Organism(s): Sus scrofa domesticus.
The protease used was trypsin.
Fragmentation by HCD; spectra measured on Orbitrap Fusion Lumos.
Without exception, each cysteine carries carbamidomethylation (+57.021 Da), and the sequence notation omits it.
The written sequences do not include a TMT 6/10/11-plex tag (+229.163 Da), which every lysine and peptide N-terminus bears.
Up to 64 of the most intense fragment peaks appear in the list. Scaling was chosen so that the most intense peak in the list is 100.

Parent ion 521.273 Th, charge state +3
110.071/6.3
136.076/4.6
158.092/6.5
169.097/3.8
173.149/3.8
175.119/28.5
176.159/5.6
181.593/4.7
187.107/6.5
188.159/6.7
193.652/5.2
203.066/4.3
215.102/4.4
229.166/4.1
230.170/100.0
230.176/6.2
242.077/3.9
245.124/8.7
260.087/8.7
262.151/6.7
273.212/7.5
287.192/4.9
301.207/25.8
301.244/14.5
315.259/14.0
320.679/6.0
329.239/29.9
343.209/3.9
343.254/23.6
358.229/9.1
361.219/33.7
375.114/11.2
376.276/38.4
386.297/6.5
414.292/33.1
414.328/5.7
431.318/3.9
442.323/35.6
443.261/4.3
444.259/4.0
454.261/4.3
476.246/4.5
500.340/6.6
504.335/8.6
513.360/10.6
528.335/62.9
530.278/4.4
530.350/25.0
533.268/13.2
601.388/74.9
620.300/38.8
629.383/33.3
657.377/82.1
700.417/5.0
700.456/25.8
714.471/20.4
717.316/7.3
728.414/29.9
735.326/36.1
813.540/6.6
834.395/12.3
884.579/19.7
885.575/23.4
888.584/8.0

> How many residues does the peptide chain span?
Residue count: 13.

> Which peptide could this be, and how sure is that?
AINEAVDSGDVSR (99%)

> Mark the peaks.
- y1-NH3+, 158.092
- internal-VS-H2O, 169.097
- y1+, 175.119
- internal-VS, 187.107
- internal-DS, 203.066
- internal-VD, 215.102
- tag ion, 230.170
- internal-DSG-H2O, 242.077
- y2-NH3+, 245.124
- internal-DSG, 260.087
- y2+, 262.151
- a1+, 273.212
- b1+, 301.207
- y3-H2O+, 343.209
- y3+, 361.219
- internal-DSGD, 375.114
- a2+, 386.297
- b2+, 414.292
- y4+, 476.246
- a3+, 500.340
- b3+, 528.335
- y5+, 533.268
- y6+, 620.300
- a4+, 629.383
- b4+, 657.377
- a5+, 700.417
- y7-H2O+, 717.316
- b5+, 728.414
- y7+, 735.326
- y8+, 834.395

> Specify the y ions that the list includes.
y1, y2, y3, y4, y5, y6, y7 and y8.

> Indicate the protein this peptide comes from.
Ras GTPase-activating-like protein IQGAP1 (ZNF774, A0A8D1QUC7), residues 681 to 693; the same sequence is also encoded elsewhere (other genes: 5).

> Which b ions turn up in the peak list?
b1, b2, b3, b4 and b5.